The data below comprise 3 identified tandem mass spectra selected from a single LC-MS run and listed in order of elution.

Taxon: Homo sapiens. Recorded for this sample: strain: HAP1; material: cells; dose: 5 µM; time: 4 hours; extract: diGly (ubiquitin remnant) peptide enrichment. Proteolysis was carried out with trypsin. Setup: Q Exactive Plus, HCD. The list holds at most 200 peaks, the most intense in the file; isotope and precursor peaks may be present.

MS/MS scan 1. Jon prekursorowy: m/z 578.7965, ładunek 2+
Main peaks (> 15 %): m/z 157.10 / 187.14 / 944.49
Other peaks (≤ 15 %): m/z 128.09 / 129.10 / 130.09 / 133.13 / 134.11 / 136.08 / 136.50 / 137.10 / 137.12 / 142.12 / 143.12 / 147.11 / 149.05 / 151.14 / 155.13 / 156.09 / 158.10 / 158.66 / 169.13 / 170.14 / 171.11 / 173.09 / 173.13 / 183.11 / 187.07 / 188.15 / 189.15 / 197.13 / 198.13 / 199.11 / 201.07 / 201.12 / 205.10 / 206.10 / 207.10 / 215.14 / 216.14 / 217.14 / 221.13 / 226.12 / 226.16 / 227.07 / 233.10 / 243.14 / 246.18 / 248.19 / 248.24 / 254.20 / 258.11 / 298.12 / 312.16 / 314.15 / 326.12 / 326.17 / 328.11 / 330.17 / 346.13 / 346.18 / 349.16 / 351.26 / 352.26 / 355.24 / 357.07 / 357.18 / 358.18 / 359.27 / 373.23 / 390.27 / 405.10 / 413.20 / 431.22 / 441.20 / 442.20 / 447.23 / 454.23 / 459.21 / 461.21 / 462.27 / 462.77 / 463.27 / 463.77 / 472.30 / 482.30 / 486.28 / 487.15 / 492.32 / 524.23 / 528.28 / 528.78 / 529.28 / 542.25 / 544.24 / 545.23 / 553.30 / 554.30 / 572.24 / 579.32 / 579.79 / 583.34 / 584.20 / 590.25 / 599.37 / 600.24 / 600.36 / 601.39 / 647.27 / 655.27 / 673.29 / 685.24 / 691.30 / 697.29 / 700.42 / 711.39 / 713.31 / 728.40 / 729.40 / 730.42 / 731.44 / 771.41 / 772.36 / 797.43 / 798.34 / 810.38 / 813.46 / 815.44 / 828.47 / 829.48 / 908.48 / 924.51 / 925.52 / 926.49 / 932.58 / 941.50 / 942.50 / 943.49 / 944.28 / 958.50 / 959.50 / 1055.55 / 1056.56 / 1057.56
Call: TPC[+125.0477]EEILVK (highly likely, 90%)
Annotation:
y(8)^2+	528.28
y(1)	147.11
y(8)^2+ 13C	528.78
y(7)	958.50
y(1)-NH3	130.09
a(2)	171.11
y(1)-H2O	129.10
y(8)^2+ 13C2	529.28
y(7) 13C	959.50
y(8)	1055.55
y(3)	359.27
y(2)	246.18
y(5)	601.39
b(2)	199.11
y(8) 13C	1056.56
y(8) 13C2	1057.56
b(5)	685.24
b(6)	798.34

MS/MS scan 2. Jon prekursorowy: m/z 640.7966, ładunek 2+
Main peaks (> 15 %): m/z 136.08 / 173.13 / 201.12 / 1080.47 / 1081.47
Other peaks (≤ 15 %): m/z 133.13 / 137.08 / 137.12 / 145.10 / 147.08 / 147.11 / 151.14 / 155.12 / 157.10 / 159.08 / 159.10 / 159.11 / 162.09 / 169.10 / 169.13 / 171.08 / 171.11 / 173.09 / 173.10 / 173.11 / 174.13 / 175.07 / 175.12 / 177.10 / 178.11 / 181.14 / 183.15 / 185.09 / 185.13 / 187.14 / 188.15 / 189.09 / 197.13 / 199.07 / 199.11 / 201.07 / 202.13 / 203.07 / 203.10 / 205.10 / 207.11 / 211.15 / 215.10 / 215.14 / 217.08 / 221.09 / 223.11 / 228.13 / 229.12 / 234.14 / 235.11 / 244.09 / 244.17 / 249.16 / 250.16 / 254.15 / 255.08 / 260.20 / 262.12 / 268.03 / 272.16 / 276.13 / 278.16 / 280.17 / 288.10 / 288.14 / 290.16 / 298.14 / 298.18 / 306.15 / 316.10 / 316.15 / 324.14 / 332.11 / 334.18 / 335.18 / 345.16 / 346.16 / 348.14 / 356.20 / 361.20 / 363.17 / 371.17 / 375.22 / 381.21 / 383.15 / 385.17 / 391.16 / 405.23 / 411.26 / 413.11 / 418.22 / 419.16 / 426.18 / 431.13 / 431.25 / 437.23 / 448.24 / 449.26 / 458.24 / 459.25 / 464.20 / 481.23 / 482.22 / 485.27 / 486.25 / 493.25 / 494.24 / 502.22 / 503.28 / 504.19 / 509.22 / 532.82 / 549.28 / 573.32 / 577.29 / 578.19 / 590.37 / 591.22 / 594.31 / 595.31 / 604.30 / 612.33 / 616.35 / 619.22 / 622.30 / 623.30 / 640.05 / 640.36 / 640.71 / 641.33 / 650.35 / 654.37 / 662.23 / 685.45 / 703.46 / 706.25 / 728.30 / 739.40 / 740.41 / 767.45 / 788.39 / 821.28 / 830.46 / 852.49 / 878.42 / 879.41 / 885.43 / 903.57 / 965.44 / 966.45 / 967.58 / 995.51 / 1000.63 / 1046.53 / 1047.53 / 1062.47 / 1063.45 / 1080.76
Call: TVDSC[+125.0477]FQDLK (highly likely, 90%)
Annotation:
a(2)	173.13
y(8)	1080.47
b(2)	201.12
y(8) 13C	1081.47
y(7)	965.44
y(1)	147.11
y(2)	260.20
y(3)	375.22
a(2) 13C	174.13
y(5)	650.35
y(6)	878.42
int. FQD	391.16
int. C[+125.0477]FQD	619.22
int. DSC[+125.0477]	431.13
y(4)	503.28
int. DSC[+125.0477]-H2O	413.11
y(8)-NH3	1063.45
b(3)	316.15
int. SC[+125.0477]	316.10
int. SC[+125.0477]-CO	288.10
y(8)-H2O	1062.47
y(4)-NH3	486.25
int. DSC[+125.0477]F	578.19
int. DS-CO	175.07
y(4)-H2O	485.27
b(2) 13C	202.13
int. VD	215.10
int. C[+125.0477]FQ	504.19
b(3)-H2O	298.14
int. DL	229.12
int. DS	203.07
b(4)-H2O	385.17
int. FQ	276.13
int. QD	244.09

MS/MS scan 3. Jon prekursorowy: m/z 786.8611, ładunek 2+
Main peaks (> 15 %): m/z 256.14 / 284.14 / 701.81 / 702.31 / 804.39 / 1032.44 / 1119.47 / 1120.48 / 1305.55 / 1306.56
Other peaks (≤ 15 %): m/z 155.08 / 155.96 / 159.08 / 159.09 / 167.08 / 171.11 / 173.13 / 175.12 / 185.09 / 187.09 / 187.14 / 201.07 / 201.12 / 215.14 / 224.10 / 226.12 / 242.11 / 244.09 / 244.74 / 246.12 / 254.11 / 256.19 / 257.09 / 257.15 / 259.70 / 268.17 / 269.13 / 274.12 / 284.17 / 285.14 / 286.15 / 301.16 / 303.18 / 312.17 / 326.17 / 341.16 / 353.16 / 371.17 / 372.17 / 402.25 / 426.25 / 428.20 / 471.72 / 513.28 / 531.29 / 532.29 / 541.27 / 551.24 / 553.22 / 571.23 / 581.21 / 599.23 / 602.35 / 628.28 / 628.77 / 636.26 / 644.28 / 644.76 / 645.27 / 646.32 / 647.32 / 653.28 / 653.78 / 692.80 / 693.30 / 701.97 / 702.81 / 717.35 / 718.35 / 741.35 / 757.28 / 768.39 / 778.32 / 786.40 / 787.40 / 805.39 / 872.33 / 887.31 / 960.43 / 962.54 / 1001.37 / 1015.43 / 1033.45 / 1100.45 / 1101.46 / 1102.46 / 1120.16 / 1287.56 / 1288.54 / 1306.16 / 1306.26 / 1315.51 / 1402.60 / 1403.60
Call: GLPWSC[+125.0477]SADEVQR (highly likely, 90%)
Annotation:
y(9)	1119.47
y(11)^2+	701.81
int. PW-CO	256.14
int. PW	284.14
y(9) 13C	1120.48
y(10)	1305.55
y(8)	1032.44
y(11)^2+ 13C	702.31
y(7)	804.39
y(10) 13C	1306.56
y(4)	531.29
y(11)	1402.60
immonium W	159.09
int. PWS	371.17
y(11)-H2O^2+	692.80
y(8) 13C	1033.45
y(6)	717.35
y(5)	646.32
y(11) 13C	1403.60
y(1)	175.12
y(11)-H2O^2+ 13C	693.30
y(3)	402.25
int. PW 13C	285.14
y(7) 13C	805.39
b(3)	268.17
int. PW-CO 13C	257.15
y(9)-H2O	1101.46
y(2)	303.18
y(4)-H2O	513.28
y(10)^2+	653.28
b(2)	171.11
y(10)-NH3^2+	644.76
int. WS	274.12
int. PWS-H2O	353.16
y(9)-H2O 13C	1102.46
y(5) 13C	647.32
y(6) 13C	718.35
y(2)-NH3	286.15
y(10)-NH3	1288.54
y(10)-NH3^2+ 13C	645.27
y(10)^2+ 13C	653.78
int. PWS 13C	372.17
b(5)	541.27
int. PWSC[+125.0477]	599.23
y(10)-H2O^2+	644.28
int. WS-CO	246.12
y(8)-NH3	1015.43
y(11)^2+ 13C2	702.81
y(9)-H2O^2+	551.24
int. SA	159.08